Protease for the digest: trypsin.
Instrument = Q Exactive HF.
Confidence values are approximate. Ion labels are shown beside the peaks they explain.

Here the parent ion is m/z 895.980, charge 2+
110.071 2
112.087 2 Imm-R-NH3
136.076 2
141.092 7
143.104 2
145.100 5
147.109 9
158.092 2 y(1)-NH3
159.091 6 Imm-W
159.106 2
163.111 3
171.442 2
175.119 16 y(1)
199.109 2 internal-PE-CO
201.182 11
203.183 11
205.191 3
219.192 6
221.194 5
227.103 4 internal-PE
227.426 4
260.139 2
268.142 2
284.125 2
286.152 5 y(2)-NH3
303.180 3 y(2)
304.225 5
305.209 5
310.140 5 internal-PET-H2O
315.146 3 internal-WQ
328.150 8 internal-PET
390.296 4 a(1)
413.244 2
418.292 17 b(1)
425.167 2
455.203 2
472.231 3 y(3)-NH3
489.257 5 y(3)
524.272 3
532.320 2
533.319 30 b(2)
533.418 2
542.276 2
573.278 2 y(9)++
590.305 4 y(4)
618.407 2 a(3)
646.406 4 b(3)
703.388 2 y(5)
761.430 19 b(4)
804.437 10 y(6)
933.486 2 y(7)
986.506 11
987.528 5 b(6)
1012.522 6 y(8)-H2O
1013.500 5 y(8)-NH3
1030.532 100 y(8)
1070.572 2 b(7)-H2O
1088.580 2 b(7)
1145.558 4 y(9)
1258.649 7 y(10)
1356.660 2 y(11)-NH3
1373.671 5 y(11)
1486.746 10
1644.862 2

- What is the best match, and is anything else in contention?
  [iTRAQ8plex]-LDIDPETITWQR (0.99)